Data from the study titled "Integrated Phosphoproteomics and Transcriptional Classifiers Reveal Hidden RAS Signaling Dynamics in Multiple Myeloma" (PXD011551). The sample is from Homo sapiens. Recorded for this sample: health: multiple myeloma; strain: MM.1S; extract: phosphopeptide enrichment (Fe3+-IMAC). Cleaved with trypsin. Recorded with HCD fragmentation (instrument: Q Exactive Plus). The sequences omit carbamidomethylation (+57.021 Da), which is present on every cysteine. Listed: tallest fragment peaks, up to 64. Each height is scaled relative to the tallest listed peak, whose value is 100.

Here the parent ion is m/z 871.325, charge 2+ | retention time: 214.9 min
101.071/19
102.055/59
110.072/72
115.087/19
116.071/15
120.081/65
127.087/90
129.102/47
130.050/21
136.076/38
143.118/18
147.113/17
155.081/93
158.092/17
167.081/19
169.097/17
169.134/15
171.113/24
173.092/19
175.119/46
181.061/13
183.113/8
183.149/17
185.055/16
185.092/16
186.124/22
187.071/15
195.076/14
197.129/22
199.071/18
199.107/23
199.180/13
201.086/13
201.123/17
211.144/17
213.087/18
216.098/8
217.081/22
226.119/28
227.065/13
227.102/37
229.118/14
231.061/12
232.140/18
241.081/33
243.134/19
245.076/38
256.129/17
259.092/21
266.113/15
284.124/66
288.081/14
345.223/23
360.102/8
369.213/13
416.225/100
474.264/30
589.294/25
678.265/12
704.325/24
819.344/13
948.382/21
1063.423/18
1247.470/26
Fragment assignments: 102.055 [immonium E] | 127.087 [a2+] | 155.081 [b2+] | 158.092 [y1-NH3+] | 175.119 [y1+] | 232.140 [y2+] | 256.129 [a3+] | 266.113 [b3-H2O+] | 284.124 [b3+] | 345.223 [y3+] | 360.102 [internal DED] | 474.264 [y4+] | 589.294 [y5+] | 704.325 [y6+] | 819.344 [y7+] | 948.382 [y8+] | 1063.423 [y9+] | 1247.470 [y11-H3PO4+]
Peptide matches:
1. GPELDS[Phospho]DEDDDELGR [0.99]
Modified residues: phosphorylation on S6 | Backbone bonds with an ion: 11 of 14 | From protein: 116 kDa U5 small nuclear ribonucleoprotein component (EFTUD2, Q15029) | Protein's organism: Homo sapiens | Measured neutral mass: 1740.635 Da | Termini: one end was not made by the enzyme | Residues whose order the peaks leave open: G1-P2, L4-S6